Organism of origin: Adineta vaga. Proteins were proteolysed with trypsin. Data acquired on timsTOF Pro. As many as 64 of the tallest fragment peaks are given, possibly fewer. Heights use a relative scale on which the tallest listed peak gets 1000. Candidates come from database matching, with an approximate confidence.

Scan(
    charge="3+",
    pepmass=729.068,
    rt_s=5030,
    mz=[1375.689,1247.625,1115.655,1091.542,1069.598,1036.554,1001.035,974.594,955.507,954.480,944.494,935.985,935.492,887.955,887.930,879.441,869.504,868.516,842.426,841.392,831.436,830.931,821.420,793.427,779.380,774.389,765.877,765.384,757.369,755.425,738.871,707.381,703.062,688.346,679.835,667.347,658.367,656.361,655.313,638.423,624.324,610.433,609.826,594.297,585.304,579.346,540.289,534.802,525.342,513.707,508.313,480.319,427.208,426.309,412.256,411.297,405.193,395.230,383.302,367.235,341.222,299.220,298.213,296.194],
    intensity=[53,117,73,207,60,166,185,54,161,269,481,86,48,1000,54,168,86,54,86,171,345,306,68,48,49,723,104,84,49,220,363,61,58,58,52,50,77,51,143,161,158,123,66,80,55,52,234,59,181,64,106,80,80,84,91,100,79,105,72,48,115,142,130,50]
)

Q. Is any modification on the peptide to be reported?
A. No.

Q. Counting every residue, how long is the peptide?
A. The peptide is 19 residues long.

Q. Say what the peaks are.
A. y15++ 887.955; y13++ 774.389; y16++ 944.494; y12++ 738.871; y14++ isotope 831.436; y14++ 830.931; y7 954.480; y4 540.289; y8 1091.542; y17++ 1001.035; b5 525.342; y6 841.392; y15-NH3++ 879.441; y18++ 1036.554; b6 638.423; y10++ 624.324; y5 655.313; b3 298.213; a6 610.433; y10 1247.625; b5-NH3 508.313; y13-NH3++ 765.877; b4 411.297; internal ALLN 412.256; y16-NH3++ 935.985; y13-H2O++ 765.384; y3 427.208; a4 383.302; y11++ 688.346; y11 1375.689; y11-NH3++ 679.835; y16-H2O++ 935.492

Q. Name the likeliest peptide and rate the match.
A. LALLNIATQGVHLWDLHDR (prob. 99%)

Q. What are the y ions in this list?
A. y3, y4, y5, y6, y7, y8, y10, y11, y12, y13, y14, y15, y16, y17 and y18.

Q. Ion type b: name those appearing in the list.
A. b3, b4, b5 and b6.